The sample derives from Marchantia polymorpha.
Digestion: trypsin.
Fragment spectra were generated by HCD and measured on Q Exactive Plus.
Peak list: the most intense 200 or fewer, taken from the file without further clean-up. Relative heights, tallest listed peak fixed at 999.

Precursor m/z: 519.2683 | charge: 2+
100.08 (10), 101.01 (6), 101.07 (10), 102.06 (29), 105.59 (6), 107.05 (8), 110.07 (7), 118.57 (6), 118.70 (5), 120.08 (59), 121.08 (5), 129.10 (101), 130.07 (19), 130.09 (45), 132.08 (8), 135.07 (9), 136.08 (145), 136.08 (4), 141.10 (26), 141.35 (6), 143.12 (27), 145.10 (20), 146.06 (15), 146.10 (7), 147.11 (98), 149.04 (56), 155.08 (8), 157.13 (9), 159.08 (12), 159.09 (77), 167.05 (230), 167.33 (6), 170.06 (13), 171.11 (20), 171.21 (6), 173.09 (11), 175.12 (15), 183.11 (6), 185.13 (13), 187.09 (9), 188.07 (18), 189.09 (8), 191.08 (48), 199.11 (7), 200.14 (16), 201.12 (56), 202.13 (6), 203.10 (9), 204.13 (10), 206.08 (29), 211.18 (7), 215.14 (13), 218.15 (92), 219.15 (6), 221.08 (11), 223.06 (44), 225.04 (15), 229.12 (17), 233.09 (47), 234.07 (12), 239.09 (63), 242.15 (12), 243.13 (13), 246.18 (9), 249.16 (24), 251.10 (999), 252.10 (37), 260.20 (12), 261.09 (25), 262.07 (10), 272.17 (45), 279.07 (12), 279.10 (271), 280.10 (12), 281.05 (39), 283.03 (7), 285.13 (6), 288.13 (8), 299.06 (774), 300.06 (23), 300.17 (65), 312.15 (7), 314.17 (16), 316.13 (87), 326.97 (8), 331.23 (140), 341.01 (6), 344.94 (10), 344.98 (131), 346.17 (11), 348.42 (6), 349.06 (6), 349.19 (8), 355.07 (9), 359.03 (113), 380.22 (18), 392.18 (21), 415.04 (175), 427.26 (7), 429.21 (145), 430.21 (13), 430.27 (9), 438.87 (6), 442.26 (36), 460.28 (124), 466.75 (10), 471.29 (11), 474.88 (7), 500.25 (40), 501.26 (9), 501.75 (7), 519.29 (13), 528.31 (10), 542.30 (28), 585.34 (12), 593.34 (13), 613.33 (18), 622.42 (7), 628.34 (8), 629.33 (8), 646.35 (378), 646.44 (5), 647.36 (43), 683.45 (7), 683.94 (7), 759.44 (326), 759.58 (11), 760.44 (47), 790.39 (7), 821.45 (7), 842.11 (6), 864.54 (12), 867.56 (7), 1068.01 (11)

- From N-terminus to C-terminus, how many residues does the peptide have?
  It has 8 residues.

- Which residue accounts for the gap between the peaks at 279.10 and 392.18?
  The gap equals 113.08 and corresponds to leucine or isoleucine (L/I), which has a residue mass of 113.08.

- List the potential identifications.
  - DYLWELAK, probability 99%

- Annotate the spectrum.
  102.06 (immonium E); 129.10 (y(1)-18); 130.09 (y(1)-17); 136.08 (immonium Y); 147.11 (y(1)); 157.13 (internal LA-28); 159.09 (immonium W); 185.13 (internal LA); 200.14 (y(2)-18); 201.12 (y(2)-17); 202.13 (y(2)-17 13C); 215.14 (internal EL-28); 218.15 (y(2)); 219.15 (y(2) 13C); 243.13 (internal EL); 251.10 (a(2)); 252.10 (a(2) 13C); 261.09 (b(2)-18); 272.17 (internal LW-28); 279.10 (b(2)); 280.10 (b(2) 13C); 288.13 (internal WE-28); 300.17 (internal LW); 314.17 (internal ELA); 316.13 (internal WE); 331.23 (y(3)); 380.22 (y(6)^2); 392.18 (b(3)); 429.21 (internal LWE); 430.21 (internal LWE 13C); 442.26 (y(4)-18); 460.28 (y(4)); 500.25 (internal WELA); 501.26 (internal WELA 13C); 542.30 (internal LWEL); 628.34 (y(5)-18); 629.33 (y(5)-17); 646.35 (y(5)); 647.36 (y(5) 13C); 759.44 (y(6)); 760.44 (y(6) 13C)

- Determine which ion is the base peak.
  The annotation at m/z 251.10 is a(2), which stands for the first 2 residues (DY), charge 1+, minus CO.

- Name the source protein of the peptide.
  Lipoxygenase (AXG93_1865s1350, A0A176WGM5), residues 529 to 536 (not unique: other genes encoding it, 1).